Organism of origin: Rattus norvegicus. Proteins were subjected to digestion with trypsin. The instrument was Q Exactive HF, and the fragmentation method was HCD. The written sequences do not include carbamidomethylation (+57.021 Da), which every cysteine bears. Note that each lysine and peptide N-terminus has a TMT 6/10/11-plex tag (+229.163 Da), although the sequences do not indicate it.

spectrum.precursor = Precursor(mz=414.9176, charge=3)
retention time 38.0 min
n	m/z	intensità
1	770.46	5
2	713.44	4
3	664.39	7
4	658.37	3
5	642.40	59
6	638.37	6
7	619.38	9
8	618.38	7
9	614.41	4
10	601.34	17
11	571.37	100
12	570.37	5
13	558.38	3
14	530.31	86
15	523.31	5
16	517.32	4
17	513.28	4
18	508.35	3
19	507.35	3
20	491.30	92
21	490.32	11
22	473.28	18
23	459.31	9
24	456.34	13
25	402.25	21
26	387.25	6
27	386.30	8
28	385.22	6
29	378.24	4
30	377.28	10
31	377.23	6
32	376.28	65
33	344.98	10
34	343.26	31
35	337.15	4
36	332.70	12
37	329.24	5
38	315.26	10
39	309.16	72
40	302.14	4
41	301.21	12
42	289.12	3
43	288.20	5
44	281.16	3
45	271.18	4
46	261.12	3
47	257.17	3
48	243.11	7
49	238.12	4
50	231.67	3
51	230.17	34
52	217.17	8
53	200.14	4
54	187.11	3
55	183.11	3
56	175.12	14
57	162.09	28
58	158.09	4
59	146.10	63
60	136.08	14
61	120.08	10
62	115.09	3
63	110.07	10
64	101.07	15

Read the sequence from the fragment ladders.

The precursor at m/z 414.9176 with charge 3+ has a neutral mass of 1241.731 Da.

With water plus a proton (19.018) as the starting point, the y ladder from the C-terminus reads:
y1 175.12: +156.10 = R
y2 288.20: +113.08 = L/I
y3 402.25: +114.05 = N
y4 473.28: +71.03 = A
y5 530.31: +57.03 = G
y6 601.34: +71.03 = A
Gap between the last y ion and the whole peptide (MH+): 641.40 = a stretch of undetermined residues

Stepping through the b ions from the N-terminus, beginning from a proton (1.007):
b1 343.26: +342.25 = L/I with the terminal +229.16
b2 456.34: +113.08 = L/I
b3 571.37: +115.03 = D
b4 642.40: +71.03 = A
b5 713.44: +71.04 = A
b6 770.46: +57.02 = G

Calculated mass 1241.729 Da; matched peptide LLDAAGANLR. Telling L from I takes more than these masses.

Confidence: near certain, 99%
Peaks accounted for: 175.12 [y1], 288.20 [y2], 402.25 [y3], 473.28 [y4], 530.31 [y5], 601.34 [y6], 343.26 [b1], 456.34 [b2], 571.37 [b3], 642.40 [b4], 713.44 [b5], 770.46 [b6], 158.09 [y1-17], 271.18 [y2-17], 385.22 [y3-17], 513.28 [y5-17], 315.26 [a1], 614.41 [a4], 243.11 [internal GAN], 230.17 [intact tag]